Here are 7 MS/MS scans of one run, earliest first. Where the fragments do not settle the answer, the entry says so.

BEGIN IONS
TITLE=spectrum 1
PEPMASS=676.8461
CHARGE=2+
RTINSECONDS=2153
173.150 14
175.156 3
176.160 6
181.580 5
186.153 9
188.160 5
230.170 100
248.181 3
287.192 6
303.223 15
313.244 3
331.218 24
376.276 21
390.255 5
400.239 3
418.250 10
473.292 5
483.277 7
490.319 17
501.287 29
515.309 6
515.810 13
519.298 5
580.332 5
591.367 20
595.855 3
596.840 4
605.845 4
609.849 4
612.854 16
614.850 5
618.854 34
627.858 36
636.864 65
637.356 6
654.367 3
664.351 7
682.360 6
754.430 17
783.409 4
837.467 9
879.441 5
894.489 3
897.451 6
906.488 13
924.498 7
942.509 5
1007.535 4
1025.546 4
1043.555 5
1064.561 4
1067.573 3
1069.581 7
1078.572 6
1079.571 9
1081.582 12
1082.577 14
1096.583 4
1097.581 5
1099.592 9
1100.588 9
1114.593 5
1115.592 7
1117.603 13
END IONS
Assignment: (+229.16)-TST(+79.97)YTNK(+229.16)
P(correct): 95%
Mods: a TMT 6/10/11-plex tag on the N-terminus, phosphorylation on T3 and a TMT 6/10/11-plex tag on K7
Neutral mass: 1351.678 Da
Fragment ions: 230.170 -> whole tag, 303.223 -> a1, 331.218 -> b1, 376.276 -> y1, 390.255 -> a2, 400.239 -> b2-H2O, 418.250 -> b2, 473.292 -> y2-NH3, 490.319 -> y2, 501.287 -> b3-H3PO4, 591.367 -> y3, 627.858 -> p-H3PO4(2+), 664.351 -> b4-H3PO4, 754.430 -> y4, 837.467 -> y5-H3PO4, 879.441 -> b6-H3PO4, 924.498 -> y6-H3PO4

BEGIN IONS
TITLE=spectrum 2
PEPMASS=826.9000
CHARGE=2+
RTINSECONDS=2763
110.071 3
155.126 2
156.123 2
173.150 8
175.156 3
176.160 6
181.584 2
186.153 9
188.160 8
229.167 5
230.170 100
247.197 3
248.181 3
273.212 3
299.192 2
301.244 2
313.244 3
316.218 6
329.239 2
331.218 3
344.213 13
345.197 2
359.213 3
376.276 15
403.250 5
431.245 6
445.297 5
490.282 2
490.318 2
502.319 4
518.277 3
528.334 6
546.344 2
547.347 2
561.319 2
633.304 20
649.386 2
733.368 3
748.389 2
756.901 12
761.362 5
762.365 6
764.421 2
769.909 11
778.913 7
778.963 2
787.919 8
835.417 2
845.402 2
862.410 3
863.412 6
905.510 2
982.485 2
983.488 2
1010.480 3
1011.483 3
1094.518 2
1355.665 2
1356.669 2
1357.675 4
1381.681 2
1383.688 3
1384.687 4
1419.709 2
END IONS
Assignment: (+229.16)-NSSDQTFTS(+79.97)K(+229.16)
P(correct): 90%
Next best: (+229.16)-NSSDQTFT(+79.97)SK(+229.16) (5%)
Positional isomers that this scan does not fully resolve.
Mods: a TMT 6/10/11-plex tag on the N-terminus, phosphorylation on S9 and a TMT 6/10/11-plex tag on K10
Neutral mass: 1651.785 Da
Fragment ions, taking the likeliest candidate: 230.170 -> whole tag, 316.218 -> a1, 344.213 -> b1, 376.276 -> y1, 403.250 -> a2, 431.245 -> b2, 445.297 -> y2-H3PO4, 490.282 -> a3, 518.277 -> b3, 546.344 -> y3-H3PO4, 633.304 -> b4, 733.368 -> a5, 761.362 -> b5, 862.410 -> b6

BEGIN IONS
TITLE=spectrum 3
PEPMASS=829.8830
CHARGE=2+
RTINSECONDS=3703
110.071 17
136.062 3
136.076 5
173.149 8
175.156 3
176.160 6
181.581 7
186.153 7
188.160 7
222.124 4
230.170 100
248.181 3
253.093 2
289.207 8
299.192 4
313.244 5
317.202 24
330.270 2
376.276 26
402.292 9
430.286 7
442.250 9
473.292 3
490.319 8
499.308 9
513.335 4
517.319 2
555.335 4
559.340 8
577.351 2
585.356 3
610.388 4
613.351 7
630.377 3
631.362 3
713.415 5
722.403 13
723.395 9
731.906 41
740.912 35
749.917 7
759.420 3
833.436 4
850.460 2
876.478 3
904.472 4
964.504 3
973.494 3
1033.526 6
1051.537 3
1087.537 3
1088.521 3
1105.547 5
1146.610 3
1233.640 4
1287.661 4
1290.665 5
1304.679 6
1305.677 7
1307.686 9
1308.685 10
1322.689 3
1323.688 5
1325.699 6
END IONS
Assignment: (+229.16)-SIS(+79.97)NQYS(+79.97)NK(+229.16)
P(correct): 98%
Mods: a TMT 6/10/11-plex tag on the N-terminus, phosphorylation on S3, phosphorylation on S7 and a TMT 6/10/11-plex tag on K9
Neutral mass: 1657.751 Da
Fragment ions: 136.076 -> imm(Y), 230.170 -> whole tag, 289.207 -> a1, 317.202 -> b1, 376.276 -> y1, 402.292 -> a2, 430.286 -> b2, 473.292 -> y2-NH3, 490.319 -> y2, 499.308 -> b3-H3PO4, 559.340 -> y3-H3PO4, 613.351 -> b4-H3PO4, 722.403 -> y4-H3PO4, 850.460 -> y5-H3PO4, 904.472 -> b6-H3PO4, 964.504 -> y6-H3PO4

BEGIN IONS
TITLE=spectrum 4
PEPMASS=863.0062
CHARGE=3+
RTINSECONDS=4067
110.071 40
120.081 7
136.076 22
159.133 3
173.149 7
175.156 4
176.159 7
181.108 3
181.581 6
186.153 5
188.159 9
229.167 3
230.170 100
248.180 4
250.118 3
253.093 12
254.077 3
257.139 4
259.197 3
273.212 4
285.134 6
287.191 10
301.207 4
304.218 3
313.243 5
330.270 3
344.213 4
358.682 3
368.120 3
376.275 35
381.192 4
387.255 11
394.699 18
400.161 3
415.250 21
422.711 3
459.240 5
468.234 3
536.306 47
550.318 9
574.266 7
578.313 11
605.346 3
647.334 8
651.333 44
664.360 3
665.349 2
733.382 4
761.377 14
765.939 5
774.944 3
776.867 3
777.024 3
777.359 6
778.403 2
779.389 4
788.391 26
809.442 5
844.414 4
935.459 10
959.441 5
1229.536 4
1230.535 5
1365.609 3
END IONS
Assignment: (+229.16)-GQYSNM(+15.99)DS(+79.97)S(+79.97)NYFHDC(+57.02)K(+229.16)
P(correct): 55%
Next best: (+229.16)-GQYSNM(+15.99)DS(+79.97)SNY(+79.97)FHDC(+57.02)K(+229.16) (20%); (+229.16)-GQYSNM(+15.99)DSS(+79.97)NY(+79.97)FHDC(+57.02)K(+229.16) (10%); (+229.16)-GQYS(+79.97)NM(+15.99)DS(+79.97)SNYFHDC(+57.02)K(+229.16) (5%)
Positional isomers that this scan does not fully resolve.
Neutral mass: 2585.997 Da
Fragment ions, taking the likeliest candidate: 110.071 -> imm(H), 120.081 -> imm(F), 136.076 -> imm(Y), 230.170 -> whole tag, 253.093 -> internal-HD, 257.139 -> internal-FH-CO, 259.197 -> a1, 285.134 -> internal-FH, 287.191 -> b1, 376.275 -> y1, 387.255 -> a2, 394.699 -> y4(2+), 400.161 -> internal-FHD, 415.250 -> b2, 468.234 -> y5(2+), 536.306 -> y2, 550.318 -> a3, 578.313 -> b3, 647.334 -> b4-H2O, 651.333 -> y3, 665.349 -> b4, 761.377 -> b5-H2O, 779.389 -> b5, 788.391 -> y4, 935.459 -> y5

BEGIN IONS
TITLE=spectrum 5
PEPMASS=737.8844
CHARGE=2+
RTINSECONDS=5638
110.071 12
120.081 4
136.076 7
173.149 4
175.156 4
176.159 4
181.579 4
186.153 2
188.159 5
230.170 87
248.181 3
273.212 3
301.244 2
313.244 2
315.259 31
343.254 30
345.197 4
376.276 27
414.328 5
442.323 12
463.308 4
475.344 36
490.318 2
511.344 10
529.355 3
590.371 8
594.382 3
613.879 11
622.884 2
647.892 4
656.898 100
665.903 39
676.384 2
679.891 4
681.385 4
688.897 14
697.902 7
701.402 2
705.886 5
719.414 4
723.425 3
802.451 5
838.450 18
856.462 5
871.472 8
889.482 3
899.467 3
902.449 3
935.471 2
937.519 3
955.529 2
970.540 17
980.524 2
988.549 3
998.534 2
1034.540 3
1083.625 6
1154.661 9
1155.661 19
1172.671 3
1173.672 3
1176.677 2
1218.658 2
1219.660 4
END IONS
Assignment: (+229.16)-IVS(+79.97)M(+15.99)EDVK(+229.16)
P(correct): 99%
Mods: a TMT 6/10/11-plex tag on the N-terminus, phosphorylation on S3, oxidation on M4 and a TMT 6/10/11-plex tag on K8
Neutral mass: 1473.754 Da
Fragment ions: 230.170 -> whole tag, 315.259 -> a1, 343.254 -> b1, 376.276 -> y1, 414.328 -> a2, 442.323 -> b2, 475.344 -> y2, 511.344 -> b3-H3PO4, 590.371 -> y3, 688.897 -> p-H3PO4(2+), 701.402 -> y4-H2O, 705.886 -> p-CH4SO(2+), 719.414 -> y4, 802.451 -> y5-CH4SO, 902.449 -> b6-H3PO4, 935.471 -> y6-H3PO4, 1034.540 -> y7-H3PO4

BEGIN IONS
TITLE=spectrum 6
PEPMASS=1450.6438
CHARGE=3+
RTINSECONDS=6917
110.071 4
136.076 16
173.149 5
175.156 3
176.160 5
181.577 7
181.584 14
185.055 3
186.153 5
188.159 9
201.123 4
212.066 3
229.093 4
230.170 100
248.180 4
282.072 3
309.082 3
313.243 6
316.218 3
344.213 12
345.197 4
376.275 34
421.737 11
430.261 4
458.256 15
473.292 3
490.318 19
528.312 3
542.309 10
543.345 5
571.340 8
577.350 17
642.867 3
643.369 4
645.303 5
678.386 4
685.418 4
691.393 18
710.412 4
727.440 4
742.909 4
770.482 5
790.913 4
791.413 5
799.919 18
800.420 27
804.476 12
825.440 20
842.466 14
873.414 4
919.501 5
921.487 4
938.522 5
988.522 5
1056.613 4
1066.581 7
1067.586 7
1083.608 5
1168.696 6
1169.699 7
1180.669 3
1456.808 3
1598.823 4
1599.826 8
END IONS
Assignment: (+229.16)-NNIRDIQISAEDLEYSDNNNVDS(+79.97)GYDS(+79.97)DINSNK(+229.16)
P(correct): 30%
Next best: (+229.16)-NNIRDIQISAEDLEYS(+79.97)DNNNVDSGYDS(+79.97)DINSNK(+229.16) (20%); (+229.16)-NNIRDIQISAEDLEY(+79.97)SDNNNVDSGYDS(+79.97)DINSNK(+229.16) (15%); (+229.16)-NNIRDIQISAEDLEYSDNNNVDSGY(+79.97)DS(+79.97)DINSNK(+229.16) (10%); other (25%)
Positional isomers that this scan does not fully resolve.
Neutral mass: 4348.910 Da
Fragment ions, taking the likeliest candidate: 136.076 -> imm(Y), 201.123 -> internal-IS, 229.093 -> internal-NN, 230.170 -> whole tag, 316.218 -> a1, 344.213 -> b1, 376.275 -> y1, 421.737 -> b5(2+), 430.261 -> a2, 458.256 -> b2, 473.292 -> y2-NH3, 490.318 -> y2, 542.309 -> b7(2+), 543.345 -> a3, 571.340 -> b3, 577.350 -> y3, 691.393 -> y4, 710.412 -> b4-NH3, 727.440 -> b4, 790.913 -> b12-H2O(2+), 791.413 -> b12-NH3(2+), 799.919 -> b12(2+), 800.420 -> b12(2+) iso1, 804.476 -> y5, 825.440 -> b5-NH3, 842.466 -> b5, 919.501 -> y6, 938.522 -> b6-NH3, 988.522 -> y7-H3PO4, 1066.581 -> b7-NH3, 1067.586 -> b7-NH3 iso1, 1083.608 -> b7, 1598.823 -> b12, 1599.826 -> b12 iso1

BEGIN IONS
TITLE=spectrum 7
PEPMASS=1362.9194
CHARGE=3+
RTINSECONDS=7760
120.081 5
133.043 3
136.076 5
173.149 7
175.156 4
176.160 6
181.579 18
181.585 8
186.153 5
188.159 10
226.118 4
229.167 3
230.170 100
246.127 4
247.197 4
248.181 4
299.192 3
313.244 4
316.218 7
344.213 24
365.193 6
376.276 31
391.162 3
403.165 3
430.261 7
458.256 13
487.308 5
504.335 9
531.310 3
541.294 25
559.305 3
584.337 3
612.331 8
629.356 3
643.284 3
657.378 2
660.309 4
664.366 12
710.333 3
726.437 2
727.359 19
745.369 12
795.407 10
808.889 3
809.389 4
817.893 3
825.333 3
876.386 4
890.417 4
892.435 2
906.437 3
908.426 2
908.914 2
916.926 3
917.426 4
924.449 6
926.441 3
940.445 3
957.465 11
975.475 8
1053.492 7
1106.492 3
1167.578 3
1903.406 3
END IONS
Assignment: (+229.16)-NNTADFT(+79.97)PQRYDT(+79.97)DQTINFEC(+57.02)IEEMC(+57.02)QK(+229.16)
P(correct): 50%
Next best: (+229.16)-NNTADFT(+79.97)PQRYDTDQT(+79.97)INFEC(+57.02)IEEMC(+57.02)QK(+229.16) (35%); other (15%)
Positional isomers that this scan does not fully resolve.
Neutral mass: 4085.736 Da
Fragment ions, taking the likeliest candidate: 120.081 -> imm(F), 133.043 -> imm(C(cam)), 136.076 -> imm(Y), 226.118 -> internal-PQ, 230.170 -> whole tag, 316.218 -> a1, 344.213 -> b1, 376.276 -> y1, 391.162 -> internal-NFE, 403.165 -> internal-EC(+57.02)I, 430.261 -> a2, 458.256 -> b2, 487.308 -> y2-NH3, 504.335 -> y2, 531.310 -> a3, 541.294 -> b3-H2O, 559.305 -> b3, 612.331 -> b4-H2O, 660.309 -> internal-PQRYD, 664.366 -> y3, 727.359 -> b5-H2O, 745.369 -> b5, 795.407 -> y4, 817.893 -> b12-H3PO4(2+), 892.435 -> b6, 906.437 -> y5-H2O, 924.449 -> y5, 975.475 -> b7-H3PO4, 1053.492 -> y6

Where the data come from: The origin of the sample is Plasmodium falciparum 3D7. Sample conditions: strain: 3D7 DiCre PP7-HA:loxP; material: schizonts (saponin-lysed parasite pellet); medium: RPMI 1640 with Albumax II in human erythrocytes; extract: SMOAC phosphopeptide enrichment, basic reversed-phase fractionation; tmt channels: vehicle (DMSO) vs rapamycin-induced PP7 disruption, 5 each; fraction: fraction 4. Proteolysis was carried out with trypsin. Mass spectrometer: Orbitrap Eclipse. Fragmentation method: HCD.